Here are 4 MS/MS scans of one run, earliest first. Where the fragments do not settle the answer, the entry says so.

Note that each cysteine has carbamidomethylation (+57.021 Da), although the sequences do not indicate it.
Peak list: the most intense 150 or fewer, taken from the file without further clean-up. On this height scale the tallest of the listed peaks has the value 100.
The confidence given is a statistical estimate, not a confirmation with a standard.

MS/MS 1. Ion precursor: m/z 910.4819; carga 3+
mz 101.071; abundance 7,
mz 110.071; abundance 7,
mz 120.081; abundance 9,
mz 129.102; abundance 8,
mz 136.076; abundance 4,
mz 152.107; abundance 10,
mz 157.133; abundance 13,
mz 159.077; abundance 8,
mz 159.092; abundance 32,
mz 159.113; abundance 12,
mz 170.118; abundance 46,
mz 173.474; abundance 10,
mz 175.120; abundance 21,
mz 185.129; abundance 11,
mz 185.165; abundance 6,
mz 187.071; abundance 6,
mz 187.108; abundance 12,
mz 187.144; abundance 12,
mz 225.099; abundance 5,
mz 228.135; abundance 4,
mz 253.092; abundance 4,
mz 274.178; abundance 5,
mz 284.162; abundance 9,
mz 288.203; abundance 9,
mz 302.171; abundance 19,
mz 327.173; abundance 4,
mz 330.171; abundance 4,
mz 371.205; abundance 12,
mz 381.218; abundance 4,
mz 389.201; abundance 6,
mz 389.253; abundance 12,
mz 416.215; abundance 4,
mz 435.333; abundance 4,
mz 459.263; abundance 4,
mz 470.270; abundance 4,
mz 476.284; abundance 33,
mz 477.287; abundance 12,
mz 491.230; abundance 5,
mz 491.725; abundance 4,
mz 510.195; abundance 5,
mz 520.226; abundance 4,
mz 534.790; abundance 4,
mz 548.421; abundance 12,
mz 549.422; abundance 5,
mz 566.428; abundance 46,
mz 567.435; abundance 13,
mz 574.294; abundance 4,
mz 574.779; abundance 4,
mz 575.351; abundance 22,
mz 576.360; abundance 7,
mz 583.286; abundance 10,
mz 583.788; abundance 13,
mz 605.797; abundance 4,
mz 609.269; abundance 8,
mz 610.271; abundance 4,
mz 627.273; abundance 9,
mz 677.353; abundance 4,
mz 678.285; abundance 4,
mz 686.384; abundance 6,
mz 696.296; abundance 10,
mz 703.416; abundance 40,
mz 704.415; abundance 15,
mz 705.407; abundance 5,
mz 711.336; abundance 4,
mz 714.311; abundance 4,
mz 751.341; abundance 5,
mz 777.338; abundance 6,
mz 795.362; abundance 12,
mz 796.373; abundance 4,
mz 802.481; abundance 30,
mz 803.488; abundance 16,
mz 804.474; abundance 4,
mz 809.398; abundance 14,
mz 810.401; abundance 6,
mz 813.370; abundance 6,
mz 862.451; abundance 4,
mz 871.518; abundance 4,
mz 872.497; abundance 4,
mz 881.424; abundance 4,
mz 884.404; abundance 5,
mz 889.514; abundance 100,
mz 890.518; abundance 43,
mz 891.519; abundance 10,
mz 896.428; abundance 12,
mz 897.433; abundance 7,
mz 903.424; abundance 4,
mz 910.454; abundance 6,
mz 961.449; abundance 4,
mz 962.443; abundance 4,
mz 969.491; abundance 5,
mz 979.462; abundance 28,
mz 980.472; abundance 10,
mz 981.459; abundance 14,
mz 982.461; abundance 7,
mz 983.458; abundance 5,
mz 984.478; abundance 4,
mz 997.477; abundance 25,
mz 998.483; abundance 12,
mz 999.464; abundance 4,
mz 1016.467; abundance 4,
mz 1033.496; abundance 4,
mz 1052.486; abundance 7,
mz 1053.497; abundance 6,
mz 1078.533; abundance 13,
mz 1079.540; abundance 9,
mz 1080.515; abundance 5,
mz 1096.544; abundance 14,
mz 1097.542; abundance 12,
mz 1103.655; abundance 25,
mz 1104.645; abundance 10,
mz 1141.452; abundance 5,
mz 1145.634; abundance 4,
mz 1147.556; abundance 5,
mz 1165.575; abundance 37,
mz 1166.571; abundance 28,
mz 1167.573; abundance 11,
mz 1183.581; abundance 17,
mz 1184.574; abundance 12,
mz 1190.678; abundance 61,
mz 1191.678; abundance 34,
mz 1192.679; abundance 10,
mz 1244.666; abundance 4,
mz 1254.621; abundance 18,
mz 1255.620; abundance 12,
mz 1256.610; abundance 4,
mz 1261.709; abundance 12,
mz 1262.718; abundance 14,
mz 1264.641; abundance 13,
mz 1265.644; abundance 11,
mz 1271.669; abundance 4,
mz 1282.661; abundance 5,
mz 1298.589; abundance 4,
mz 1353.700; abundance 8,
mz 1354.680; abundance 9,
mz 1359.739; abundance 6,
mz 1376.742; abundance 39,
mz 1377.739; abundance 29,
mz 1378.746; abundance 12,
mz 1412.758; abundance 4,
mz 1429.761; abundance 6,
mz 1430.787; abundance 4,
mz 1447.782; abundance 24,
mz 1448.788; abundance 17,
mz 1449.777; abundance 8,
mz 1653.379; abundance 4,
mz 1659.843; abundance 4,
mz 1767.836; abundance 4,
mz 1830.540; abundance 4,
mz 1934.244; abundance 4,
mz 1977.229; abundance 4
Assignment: LAWVSHDSTVSVADASK(+86.04)SVQVSTLR [highly likely]
Precursor mass error: +7.6 ppm
Precursor neutral mass: 2728.424 Da
Stretches of unproven order: L1-A2, V4-D7
Assignments: 101.071 -> imm Q; 110.071 -> imm H; 157.133 -> a2; 159.077 -> int AS; 159.092 -> imm W; 159.113 -> int VS-CO; 175.120 -> y1; 185.129 -> b2; 187.071 -> int AD; 187.108 -> int VS; 225.099 -> int SH; 228.135 -> int VQ; 253.092 -> int HD; 274.178 -> int SK(+86.04)-CO; 284.162 -> int SK(+86.04)-H2O; 288.203 -> y2; 302.171 -> int SK(+86.04); 371.205 -> b3; 389.201 -> int SK(+86.04)S; 389.253 -> y3; 416.215 -> int QVST; 459.263 -> y4-NH3; 476.284 -> y4; 477.287 -> y4 iso1; 575.351 -> y5; 583.286 -> b11-H2O++; 583.788 -> b11-H2O++ iso1; 677.353 -> b13++; 686.384 -> y6-NH3; 703.416 -> y6; 704.415 -> y6 iso1; 802.481 -> y7; 803.488 -> y7 iso1; 809.398 -> b7; 810.401 -> b7 iso1; 872.497 -> y8-NH3; 889.514 -> y8; 890.518 -> y8 iso1; 891.519 -> y8 iso2; 896.428 -> b8; 897.433 -> b8 iso1; 979.462 -> b9-H2O; 980.472 -> b9-H2O iso1; 997.477 -> b9; 998.483 -> b9 iso1; 1078.533 -> b10-H2O; 1079.540 -> b10-H2O iso1; 1096.544 -> b10; 1097.542 -> b10 iso1; 1103.655 -> y9; 1165.575 -> b11-H2O; 1166.571 -> b11-H2O iso1; 1167.573 -> b11-H2O iso2; 1183.581 -> b11; 1184.574 -> b11 iso1; 1190.678 -> y10; 1191.678 -> y10 iso1; 1192.679 -> y10 iso2; 1261.709 -> y11; 1262.718 -> y11 iso1; 1264.641 -> b12-H2O; 1265.644 -> b12-H2O iso1; 1282.661 -> b12; 1353.700 -> b13; 1376.742 -> y12; 1377.739 -> y12 iso1; 1378.746 -> y12 iso2; 1429.761 -> y13-H2O; 1447.782 -> y13; 1448.788 -> y13 iso1

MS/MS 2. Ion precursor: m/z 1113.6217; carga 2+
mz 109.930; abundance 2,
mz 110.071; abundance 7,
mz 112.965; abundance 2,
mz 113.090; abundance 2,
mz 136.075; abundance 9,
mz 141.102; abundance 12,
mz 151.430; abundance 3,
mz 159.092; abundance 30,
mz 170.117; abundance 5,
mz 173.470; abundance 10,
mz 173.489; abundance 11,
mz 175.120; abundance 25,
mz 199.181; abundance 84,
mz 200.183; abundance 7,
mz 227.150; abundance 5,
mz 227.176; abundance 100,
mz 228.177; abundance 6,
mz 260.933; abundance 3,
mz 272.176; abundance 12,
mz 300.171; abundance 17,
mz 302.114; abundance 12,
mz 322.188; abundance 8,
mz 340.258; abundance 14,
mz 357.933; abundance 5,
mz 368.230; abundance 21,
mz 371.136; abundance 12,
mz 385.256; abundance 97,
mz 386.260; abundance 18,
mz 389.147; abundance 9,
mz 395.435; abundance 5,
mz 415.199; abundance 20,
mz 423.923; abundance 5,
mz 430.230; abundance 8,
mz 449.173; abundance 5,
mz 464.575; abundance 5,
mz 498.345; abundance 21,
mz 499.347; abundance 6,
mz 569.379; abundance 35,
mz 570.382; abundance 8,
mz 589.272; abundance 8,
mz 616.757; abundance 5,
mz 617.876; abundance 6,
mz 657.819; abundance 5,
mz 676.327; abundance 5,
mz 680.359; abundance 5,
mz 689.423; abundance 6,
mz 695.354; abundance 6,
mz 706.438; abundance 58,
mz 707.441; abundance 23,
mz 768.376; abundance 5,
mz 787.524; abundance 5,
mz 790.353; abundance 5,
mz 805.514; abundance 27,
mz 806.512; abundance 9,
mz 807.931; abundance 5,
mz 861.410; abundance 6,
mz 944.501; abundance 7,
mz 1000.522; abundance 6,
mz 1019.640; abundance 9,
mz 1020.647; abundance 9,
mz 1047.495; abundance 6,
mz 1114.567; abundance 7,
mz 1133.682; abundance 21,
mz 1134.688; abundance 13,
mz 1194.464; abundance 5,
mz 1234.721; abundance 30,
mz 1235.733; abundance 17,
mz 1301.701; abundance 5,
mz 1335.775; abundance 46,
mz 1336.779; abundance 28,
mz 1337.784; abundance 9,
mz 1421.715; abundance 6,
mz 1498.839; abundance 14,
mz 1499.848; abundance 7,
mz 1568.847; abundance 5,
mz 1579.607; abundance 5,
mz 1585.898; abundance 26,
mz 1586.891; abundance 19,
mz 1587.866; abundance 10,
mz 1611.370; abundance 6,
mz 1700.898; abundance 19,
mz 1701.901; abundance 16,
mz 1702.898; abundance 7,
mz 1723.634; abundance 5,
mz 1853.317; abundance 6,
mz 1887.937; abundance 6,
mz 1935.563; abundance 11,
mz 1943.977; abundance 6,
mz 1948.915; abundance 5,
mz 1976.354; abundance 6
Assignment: LIIWDSYTTNK(+86.04)VHAIPLR [highly likely]
Precursor mass error: +3.6 ppm
Precursor neutral mass: 2225.229 Da
Stretches of unproven order: P16-L17
Assignments: 110.071 -> imm H; 136.075 -> imm Y; 159.092 -> imm W; 175.120 -> y1; 199.181 -> a2; 200.183 -> a2 iso1; 227.176 -> b2; 228.177 -> b2 iso1; 272.176 -> int IW-CO; 300.171 -> int IW; 302.114 -> int WD; 322.188 -> int HAI; 340.258 -> b3; 368.230 -> y3-NH3; 371.136 -> int WDS-H2O; 385.256 -> y3; 386.260 -> y3 iso1; 389.147 -> int WDS; 415.199 -> int IWD; 430.230 -> int TNK(+86.04); 498.345 -> y4; 499.347 -> y4 iso1; 569.379 -> y5; 570.382 -> y5 iso1; 617.876 -> y10++; 706.438 -> y6; 707.441 -> y6 iso1; 805.514 -> y7; 806.512 -> y7 iso1; 1000.522 -> y16++; 1019.640 -> y8; 1020.647 -> y8 iso1; 1133.682 -> y9; 1134.688 -> y9 iso1; 1234.721 -> y10; 1235.733 -> y10 iso1; 1335.775 -> y11; 1336.779 -> y11 iso1; 1337.784 -> y11 iso2; 1421.715 -> b11; 1498.839 -> y12; 1499.848 -> y12 iso1; 1568.847 -> y13-NH3; 1585.898 -> y13; 1586.891 -> y13 iso1; 1700.898 -> y14; 1701.901 -> y14 iso1; 1702.898 -> y14 iso2

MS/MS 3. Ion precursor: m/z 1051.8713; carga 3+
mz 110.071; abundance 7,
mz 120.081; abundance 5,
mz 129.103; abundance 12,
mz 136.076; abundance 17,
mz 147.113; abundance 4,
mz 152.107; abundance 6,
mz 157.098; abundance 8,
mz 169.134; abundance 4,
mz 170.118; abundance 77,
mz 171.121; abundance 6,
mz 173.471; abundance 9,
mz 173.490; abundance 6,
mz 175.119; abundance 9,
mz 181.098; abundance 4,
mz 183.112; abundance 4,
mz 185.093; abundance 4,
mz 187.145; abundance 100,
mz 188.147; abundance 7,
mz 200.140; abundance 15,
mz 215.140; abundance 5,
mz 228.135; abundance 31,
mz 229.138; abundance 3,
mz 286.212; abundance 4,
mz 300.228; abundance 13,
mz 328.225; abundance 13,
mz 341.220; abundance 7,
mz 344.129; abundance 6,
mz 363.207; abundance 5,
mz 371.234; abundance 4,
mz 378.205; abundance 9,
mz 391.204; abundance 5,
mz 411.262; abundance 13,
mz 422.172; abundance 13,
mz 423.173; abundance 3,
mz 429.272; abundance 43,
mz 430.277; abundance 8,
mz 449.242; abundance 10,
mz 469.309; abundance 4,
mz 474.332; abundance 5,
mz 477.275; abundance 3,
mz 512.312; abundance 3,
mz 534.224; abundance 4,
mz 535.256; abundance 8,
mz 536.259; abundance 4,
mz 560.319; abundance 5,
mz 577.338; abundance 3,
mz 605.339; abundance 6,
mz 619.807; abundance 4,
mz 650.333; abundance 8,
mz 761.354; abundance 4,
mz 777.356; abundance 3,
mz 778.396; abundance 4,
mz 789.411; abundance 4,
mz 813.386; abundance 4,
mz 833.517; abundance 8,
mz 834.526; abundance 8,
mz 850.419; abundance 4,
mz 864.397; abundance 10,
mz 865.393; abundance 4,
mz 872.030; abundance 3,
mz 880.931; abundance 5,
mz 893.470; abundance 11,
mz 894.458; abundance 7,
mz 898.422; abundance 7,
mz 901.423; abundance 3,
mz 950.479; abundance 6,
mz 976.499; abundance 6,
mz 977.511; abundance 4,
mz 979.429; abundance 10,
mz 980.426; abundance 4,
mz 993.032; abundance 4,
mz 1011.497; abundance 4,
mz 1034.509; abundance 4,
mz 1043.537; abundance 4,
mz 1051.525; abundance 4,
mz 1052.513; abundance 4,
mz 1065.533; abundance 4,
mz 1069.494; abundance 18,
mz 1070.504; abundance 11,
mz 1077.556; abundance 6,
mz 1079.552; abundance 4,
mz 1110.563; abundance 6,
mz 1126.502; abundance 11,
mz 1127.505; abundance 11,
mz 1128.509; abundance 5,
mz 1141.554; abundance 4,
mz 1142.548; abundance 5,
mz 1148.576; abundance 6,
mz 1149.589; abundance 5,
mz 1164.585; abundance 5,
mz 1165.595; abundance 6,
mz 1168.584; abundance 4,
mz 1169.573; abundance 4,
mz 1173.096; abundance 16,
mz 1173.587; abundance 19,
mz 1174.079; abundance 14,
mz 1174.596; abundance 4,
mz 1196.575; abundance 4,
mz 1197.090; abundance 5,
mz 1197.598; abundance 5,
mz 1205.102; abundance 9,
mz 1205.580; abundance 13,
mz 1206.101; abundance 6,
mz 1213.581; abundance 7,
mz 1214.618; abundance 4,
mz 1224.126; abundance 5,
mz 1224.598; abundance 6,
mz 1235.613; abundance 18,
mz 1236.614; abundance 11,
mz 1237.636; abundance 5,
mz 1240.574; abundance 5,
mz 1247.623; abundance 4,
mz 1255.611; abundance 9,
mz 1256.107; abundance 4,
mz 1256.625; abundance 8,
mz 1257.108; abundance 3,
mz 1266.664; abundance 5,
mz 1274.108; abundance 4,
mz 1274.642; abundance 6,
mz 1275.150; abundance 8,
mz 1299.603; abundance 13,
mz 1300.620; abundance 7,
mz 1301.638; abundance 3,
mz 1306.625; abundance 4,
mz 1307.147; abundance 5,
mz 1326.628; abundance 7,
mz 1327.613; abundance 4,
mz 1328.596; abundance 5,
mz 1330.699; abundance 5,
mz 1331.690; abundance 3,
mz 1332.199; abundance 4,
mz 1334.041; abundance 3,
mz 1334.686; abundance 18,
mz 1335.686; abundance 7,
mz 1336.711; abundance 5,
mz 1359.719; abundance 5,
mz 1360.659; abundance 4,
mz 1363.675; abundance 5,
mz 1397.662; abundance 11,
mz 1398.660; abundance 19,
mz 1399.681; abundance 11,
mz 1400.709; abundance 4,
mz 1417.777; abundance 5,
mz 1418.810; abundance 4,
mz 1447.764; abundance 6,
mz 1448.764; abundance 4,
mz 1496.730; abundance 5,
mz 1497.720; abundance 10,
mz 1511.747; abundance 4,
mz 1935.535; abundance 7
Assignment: TLK(+86.04)LTTPTYGDLN(+0.98)HLVSATM(+15.99)SGVTTCLR [less likely] or TLK(+86.04)LTTPTYGDLNHLVSATM(+15.99)SGVTTCLR via the M+1 peak [less likely]
Precursor neutral mass: 3152.592 Da
Assignments for the leading candidate: 110.071 -> imm H; 136.076 -> imm Y; 175.119 -> y1; 187.145 -> a2; 188.147 -> a2 iso1; 215.140 -> b2; 411.262 -> b3-H2O; 429.272 -> b3; 430.277 -> b3 iso1; 534.224 -> int PTYGD; 650.333 -> y5; 1141.554 -> y10; 1142.548 -> y10 iso1; 1148.576 -> y11-CH4SO; 1165.595 -> b21-H2O++; 1196.575 -> y22-H2O++; 1205.580 -> y22++; 1235.613 -> y12-CH4SO; 1236.614 -> y12-CH4SO iso1; 1299.603 -> y12; 1306.625 -> y24++; 1334.686 -> y13-CH4SO; 1335.686 -> y13-CH4SO iso1; 1398.660 -> y13; 1447.764 -> y14-CH4SO; 1448.764 -> y14-CH4SO iso1; 1511.747 -> y14

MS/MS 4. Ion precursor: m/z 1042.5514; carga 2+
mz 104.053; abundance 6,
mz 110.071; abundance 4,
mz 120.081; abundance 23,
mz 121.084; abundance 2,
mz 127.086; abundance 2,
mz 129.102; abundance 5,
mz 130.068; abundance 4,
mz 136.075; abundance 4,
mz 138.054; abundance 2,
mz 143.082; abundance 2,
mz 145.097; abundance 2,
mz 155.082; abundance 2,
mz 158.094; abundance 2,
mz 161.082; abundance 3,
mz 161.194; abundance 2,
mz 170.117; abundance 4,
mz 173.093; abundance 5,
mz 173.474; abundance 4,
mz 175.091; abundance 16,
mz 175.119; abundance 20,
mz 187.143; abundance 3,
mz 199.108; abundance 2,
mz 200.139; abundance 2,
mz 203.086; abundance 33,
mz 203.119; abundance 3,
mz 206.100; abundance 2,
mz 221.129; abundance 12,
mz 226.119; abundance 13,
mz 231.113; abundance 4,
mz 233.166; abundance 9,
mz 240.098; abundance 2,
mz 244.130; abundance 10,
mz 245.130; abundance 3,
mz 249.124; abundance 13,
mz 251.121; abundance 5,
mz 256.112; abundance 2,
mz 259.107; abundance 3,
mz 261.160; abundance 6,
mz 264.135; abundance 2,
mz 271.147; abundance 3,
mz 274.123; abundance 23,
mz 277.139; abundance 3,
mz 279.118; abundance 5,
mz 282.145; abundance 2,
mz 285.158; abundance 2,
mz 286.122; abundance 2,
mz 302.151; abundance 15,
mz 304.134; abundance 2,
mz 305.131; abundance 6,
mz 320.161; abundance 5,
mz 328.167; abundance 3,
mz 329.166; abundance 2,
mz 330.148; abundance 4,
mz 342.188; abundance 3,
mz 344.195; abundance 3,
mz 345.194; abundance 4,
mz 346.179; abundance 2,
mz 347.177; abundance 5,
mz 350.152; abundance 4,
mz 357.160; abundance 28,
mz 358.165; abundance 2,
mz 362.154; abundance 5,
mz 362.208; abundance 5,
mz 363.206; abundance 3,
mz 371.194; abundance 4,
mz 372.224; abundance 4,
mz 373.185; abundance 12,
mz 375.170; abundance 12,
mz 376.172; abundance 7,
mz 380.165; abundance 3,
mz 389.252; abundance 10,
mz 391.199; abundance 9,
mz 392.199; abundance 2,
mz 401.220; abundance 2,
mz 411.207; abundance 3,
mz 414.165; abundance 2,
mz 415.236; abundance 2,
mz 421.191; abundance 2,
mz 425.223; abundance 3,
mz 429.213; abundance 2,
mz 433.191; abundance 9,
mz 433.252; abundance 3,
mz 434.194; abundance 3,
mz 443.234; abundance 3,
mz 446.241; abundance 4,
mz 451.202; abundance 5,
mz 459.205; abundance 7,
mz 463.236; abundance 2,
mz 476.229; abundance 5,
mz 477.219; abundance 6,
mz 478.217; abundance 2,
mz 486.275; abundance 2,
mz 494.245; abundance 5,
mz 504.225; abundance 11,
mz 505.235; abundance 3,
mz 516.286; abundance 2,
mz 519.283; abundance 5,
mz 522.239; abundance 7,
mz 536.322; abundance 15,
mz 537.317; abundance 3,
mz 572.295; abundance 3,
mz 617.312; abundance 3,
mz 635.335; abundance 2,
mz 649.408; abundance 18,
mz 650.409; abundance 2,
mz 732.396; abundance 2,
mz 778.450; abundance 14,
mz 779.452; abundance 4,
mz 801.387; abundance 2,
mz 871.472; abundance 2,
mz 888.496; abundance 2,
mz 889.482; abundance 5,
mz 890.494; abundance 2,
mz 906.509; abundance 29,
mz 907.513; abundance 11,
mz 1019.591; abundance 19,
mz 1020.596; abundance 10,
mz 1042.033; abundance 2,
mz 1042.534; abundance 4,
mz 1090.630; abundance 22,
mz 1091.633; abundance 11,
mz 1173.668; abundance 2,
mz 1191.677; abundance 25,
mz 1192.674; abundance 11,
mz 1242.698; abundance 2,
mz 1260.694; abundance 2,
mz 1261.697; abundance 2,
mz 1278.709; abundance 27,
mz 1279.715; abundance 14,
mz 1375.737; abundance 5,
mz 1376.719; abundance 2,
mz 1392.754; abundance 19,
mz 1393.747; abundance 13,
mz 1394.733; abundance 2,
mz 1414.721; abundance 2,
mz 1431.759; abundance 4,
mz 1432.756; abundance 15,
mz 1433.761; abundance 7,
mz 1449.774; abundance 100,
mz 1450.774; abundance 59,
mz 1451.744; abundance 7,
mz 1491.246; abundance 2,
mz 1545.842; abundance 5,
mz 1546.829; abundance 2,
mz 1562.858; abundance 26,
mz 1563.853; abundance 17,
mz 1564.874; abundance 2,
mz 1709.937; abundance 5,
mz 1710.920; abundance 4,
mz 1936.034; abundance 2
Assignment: MAATFIGNSTAIQELFK(+86.04)R [highly likely]
Precursor mass error: +5.3 ppm
Precursor neutral mass: 2083.088 Da
Stretches of unproven order: M1-A2
Assignments: 104.053 -> imm M; 120.081 -> imm F; 121.084 -> imm F iso1; 143.082 -> int AA; 145.097 -> int AT-CO; 155.082 -> int AT-H2O; 158.094 -> y1-NH3; 173.093 -> int AT; 175.091 -> a2; 175.119 -> y1; 203.086 -> b2; 221.129 -> int TF-CO; 226.119 -> int AAT-H2O; 231.113 -> int TF-H2O; 233.166 -> int FI-CO; 244.130 -> int AAT; 249.124 -> int TF; 256.112 -> b3-H2O; 259.107 -> int GNS; 261.160 -> int FI; 274.123 -> b3; 285.158 -> int IGN; 302.151 -> int ATF-H2O; 320.161 -> int ATF; 347.177 -> a4; 357.160 -> b4-H2O; 358.165 -> b4-H2O iso1; 362.208 -> int FK(+86.04); 371.194 -> int IQE; 372.224 -> y2-NH3; 375.170 -> b4; 389.252 -> y2; 391.199 -> int AATF; 392.199 -> int AATF iso1; 494.245 -> a5; 504.225 -> b5-H2O; 522.239 -> b5; 536.322 -> y3; 617.312 -> b6-H2O; 649.408 -> y4; 650.409 -> y4 iso1; 778.450 -> y5; 779.452 -> y5 iso1; 888.496 -> y6-H2O; 889.482 -> y6-NH3; 890.494 -> y6-NH3 iso1; 906.509 -> y6; 907.513 -> y6 iso1; 1019.591 -> y7; 1020.596 -> y7 iso1; 1090.630 -> y8; 1091.633 -> y8 iso1; 1173.668 -> y9-H2O; 1191.677 -> y9; 1192.674 -> y9 iso1; 1260.694 -> y10-H2O; 1261.697 -> y10-H2O iso1; 1278.709 -> y10; 1279.715 -> y10 iso1; 1375.737 -> y11-NH3; 1392.754 -> y11; 1393.747 -> y11 iso1; 1431.759 -> y12-H2O; 1432.756 -> y12-NH3; 1433.761 -> y12-NH3 iso1; 1449.774 -> y12; 1450.774 -> y12 iso1; 1545.842 -> y13-NH3; 1562.858 -> y13; 1563.853 -> y13 iso1; 1709.937 -> y14; 1936.034 -> y17-NH3

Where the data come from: The sample was sourced from Mus musculus. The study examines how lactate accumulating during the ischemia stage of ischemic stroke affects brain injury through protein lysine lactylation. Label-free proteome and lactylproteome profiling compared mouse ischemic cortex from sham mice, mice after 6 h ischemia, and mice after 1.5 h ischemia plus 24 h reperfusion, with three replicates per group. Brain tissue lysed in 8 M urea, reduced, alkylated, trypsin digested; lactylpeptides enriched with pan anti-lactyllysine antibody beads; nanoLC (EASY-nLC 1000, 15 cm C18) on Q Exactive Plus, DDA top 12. Protein cleavage by trypsin. Note that the data were acquired on Q Exactive Plus with HCD fragmentation.